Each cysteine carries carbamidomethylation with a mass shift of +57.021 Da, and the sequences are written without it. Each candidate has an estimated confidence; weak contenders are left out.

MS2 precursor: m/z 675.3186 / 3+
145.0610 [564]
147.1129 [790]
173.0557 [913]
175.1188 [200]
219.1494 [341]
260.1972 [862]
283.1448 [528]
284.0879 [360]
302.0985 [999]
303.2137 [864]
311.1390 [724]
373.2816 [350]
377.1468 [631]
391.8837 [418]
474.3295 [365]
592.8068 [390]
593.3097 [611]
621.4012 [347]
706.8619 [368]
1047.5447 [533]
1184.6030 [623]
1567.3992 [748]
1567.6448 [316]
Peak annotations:
y1+ +K 147.1129
y2+ +L 260.1972
y3+ +I 373.2816
y4+ +T 474.3295
y5+ +F 621.4012
y10+ 1047.5447
y11+ +H 1184.6030
y11++ 592.8068
y13++ +VE 706.8619
b2+ +DG 173.0557
b3+ +E 302.0985
b3-H2O+ 284.0879
a2+ 145.0610
int. YF-CO 283.1448
int. YF 311.1390
Top hit: DGEYFVEHD(-h2o)GGNTFTILK (confidence 65%); alternatively DGEYFVEHDGGNT(-h2o)FTILK (confidence 20%)
Organism: Rattus norvegicus | Measured neutral mass: 2022.934 Da

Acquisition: Material from Rattus norvegicus was analysed. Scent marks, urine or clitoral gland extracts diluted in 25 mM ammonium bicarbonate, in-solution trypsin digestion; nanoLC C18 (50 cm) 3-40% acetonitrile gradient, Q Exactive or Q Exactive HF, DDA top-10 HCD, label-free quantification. Recorded for this sample: method: nanoLC-MS/MS, data-dependent acquisition, label-free. Cleavage enzyme: trypsin.